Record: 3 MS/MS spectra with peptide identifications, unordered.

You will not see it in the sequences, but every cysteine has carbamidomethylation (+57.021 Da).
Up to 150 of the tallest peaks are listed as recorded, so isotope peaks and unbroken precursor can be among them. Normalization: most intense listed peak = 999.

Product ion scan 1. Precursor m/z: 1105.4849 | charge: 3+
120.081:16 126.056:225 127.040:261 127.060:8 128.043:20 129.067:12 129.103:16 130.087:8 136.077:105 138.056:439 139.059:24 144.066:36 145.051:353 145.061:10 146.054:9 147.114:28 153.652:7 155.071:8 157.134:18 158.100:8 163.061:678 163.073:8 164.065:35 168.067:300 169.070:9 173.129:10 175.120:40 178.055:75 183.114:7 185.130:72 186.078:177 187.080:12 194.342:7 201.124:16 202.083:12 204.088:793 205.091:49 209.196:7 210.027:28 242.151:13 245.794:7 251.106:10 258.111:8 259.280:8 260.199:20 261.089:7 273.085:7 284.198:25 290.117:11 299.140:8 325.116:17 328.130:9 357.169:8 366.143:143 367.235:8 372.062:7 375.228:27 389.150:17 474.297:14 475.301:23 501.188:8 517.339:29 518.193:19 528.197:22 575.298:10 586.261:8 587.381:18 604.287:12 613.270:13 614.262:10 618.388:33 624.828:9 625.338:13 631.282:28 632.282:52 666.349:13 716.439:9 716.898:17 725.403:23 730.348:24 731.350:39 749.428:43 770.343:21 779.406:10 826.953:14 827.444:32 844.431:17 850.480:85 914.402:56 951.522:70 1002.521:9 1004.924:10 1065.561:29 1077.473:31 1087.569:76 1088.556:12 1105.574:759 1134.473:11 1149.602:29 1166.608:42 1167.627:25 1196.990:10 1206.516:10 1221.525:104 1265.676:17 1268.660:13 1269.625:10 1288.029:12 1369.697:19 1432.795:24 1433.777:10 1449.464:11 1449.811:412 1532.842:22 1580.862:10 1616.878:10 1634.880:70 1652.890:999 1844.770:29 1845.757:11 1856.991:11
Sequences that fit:
* LAVTN(HexNAc2Hex9)TTMTGTVLK, 0.90
Modifications: an N-glycan of composition HexNAc2Hex9 on N5
Theoretical neutral mass: 3313.4250 Da
Explained intensity: 51%
Bond coverage: 10 of 13
Species: Homo sapiens
Residues the ladder does not order: L1-A2, G10-V12
Peaks accounted for:
147.114	y1
260.199	y2
517.339	y5
618.388	y6
749.428	y7
850.480	y8
951.522	y9
1065.561	y10
1166.608	y11
1265.676	y12
185.130	b2
284.198	b3
129.103	y1-H2O
1149.602	y11-NH3
157.134	a2
138.056	oxonium HexNAc fragment
144.066	oxonium HexNAc fragment
168.067	oxonium HexNAc-2H2O
186.078	oxonium HexNAc-H2O
204.088	oxonium HexNAc
366.143	oxonium HexHexNAc
528.197	oxonium Hex2HexNAc
725.403	Y0^2
826.953	Y1^2
1449.811	Y0
1652.890	Y1
173.129	VT-CO internal
183.114	VT-H2O internal
201.124	VT internal
290.117	MTG internal
139.059	oxonium HexNAc fragment isotope
169.070	oxonium HexNAc-2H2O isotope
187.080	oxonium HexNAc-H2O isotope
205.091	oxonium HexNAc isotope

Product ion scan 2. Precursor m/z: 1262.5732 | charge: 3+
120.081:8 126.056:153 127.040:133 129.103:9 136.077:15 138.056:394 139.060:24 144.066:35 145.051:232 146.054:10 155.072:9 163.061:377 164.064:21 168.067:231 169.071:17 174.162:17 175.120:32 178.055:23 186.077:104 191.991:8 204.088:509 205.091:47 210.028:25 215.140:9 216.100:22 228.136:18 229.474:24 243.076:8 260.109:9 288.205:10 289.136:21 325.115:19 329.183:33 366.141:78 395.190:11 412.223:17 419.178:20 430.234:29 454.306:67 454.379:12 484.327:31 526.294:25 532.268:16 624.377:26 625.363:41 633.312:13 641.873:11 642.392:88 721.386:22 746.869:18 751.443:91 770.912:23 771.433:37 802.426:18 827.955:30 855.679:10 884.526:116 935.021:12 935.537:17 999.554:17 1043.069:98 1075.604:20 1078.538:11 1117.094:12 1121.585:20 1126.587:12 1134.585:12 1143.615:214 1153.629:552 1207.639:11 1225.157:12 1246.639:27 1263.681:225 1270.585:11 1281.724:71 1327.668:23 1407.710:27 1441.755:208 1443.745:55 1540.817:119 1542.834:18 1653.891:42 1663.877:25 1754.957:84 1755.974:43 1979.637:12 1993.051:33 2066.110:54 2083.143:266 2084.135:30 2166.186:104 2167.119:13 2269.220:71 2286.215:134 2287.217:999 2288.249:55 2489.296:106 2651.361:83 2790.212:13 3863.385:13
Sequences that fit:
* TN(HexNAc2Hex8)ITLVCKPGDLESAPVLR, 0.90
Modifications: an N-glycan of composition HexNAc2Hex8 on N2
Theoretical neutral mass: 3784.6957 Da
Explained intensity: 54%
Bond coverage: 13 of 18
Species: Homo sapiens
Residues the ladder does not order: T1-N2, P9-G10, S14-A15, P16-L18
Peaks accounted for:
175.120	y1
484.327	y4
771.433	y7
884.526	y8
999.554	y9
1153.629	y11
1281.724	y12
721.386	y13^2
1540.817	y14
770.912	y14^2
1653.891	y15
1754.957	y16
216.100	b2
329.183	b3
430.234	b4
642.392	b6
802.426	b7
1441.755	b13
412.223	b4-H2O
526.294	b5-NH3
624.377	b6-H2O
625.363	b6-NH3
138.056	oxonium HexNAc fragment
144.066	oxonium HexNAc fragment
168.067	oxonium HexNAc-2H2O
186.077	oxonium HexNAc-H2O
204.088	oxonium HexNAc
366.141	oxonium HexHexNAc
1143.615	Y1^2
2083.143	Y0
2286.215	Y1
2489.296	Y2
2651.361	Y3
215.140	IT internal
228.136	NI internal
260.109	VC internal
289.136	CK internal
139.060	oxonium HexNAc fragment isotope
169.071	oxonium HexNAc-2H2O isotope
205.091	oxonium HexNAc isotope
1755.974	y16 isotope
2084.135	Y0 isotope

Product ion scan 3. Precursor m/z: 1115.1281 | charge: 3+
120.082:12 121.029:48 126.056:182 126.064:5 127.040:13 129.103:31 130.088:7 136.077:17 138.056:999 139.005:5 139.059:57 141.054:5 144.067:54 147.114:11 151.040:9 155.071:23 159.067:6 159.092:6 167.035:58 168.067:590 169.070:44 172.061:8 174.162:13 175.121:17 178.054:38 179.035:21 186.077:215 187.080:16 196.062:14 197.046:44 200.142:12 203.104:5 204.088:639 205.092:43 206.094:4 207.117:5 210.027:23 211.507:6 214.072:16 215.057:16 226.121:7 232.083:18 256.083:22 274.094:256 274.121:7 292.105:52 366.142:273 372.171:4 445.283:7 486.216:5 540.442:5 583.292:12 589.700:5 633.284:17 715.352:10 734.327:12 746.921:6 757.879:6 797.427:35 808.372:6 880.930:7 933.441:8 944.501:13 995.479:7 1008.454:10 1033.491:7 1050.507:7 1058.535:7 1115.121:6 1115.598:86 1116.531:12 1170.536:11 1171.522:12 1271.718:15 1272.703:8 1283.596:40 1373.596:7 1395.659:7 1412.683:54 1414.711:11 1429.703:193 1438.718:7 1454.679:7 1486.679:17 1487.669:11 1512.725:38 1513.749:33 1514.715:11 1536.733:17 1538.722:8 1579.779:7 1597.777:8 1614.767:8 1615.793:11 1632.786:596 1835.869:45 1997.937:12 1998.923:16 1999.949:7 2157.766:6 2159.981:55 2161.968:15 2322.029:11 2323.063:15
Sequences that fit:
* SFHN(HexNAc4Hex5NeuAc1)FTLCYIK, 0.90
Modifications: an N-glycan of composition HexNAc4Hex5NeuAc1 on N4
Theoretical neutral mass: 3342.3630 Da
Explained intensity: 78%
Bond coverage: 5 of 10
Species: Homo sapiens
Residues the ladder does not order: S1-N4, C8-I10
Peaks accounted for:
147.114	y1
583.292	y4
797.427	y6
944.501	y7
633.284	b5
734.327	b6
1283.596	b10
129.103	y1-H2O
138.056	oxonium HexNAc fragment
144.067	oxonium HexNAc fragment
168.067	oxonium HexNAc-2H2O
186.077	oxonium HexNAc-H2O
204.088	oxonium HexNAc
274.094	oxonium NeuAc-H2O
292.105	oxonium NeuAc
366.142	oxonium HexHexNAc
715.352	Y0^2
1429.703	Y0
1632.786	Y1
1835.869	Y2
1997.937	Y3
2159.981	Y4
2322.029	Y5
120.082	imm(F)
136.077	imm(Y)
139.059	oxonium HexNAc fragment isotope
169.070	oxonium HexNAc-2H2O isotope
187.080	oxonium HexNAc-H2O isotope
205.092	oxonium HexNAc isotope
206.094	oxonium HexNAc 2nd isotope
1998.923	Y3 isotope

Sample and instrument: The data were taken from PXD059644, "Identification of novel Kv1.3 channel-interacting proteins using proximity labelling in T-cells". Sample from Homo sapiens. Proximity-labelling proteomics to find proteins interacting with the Kv1.3 potassium channel in Jurkat T cells. TurboID was fused to the N or C terminus of Kv1.3, or to a C-terminal fusion lacking the PDZ-binding motif, and stably expressed. Biotinylated proteins (streptavidin pull-down) and whole-cell proteomes were compared with untransduced control cells (n=3 per group). Proteolysis: trypsin. Which instrument? Q Exactive. The software merged each recognised isotope cluster into one peak at charge 1.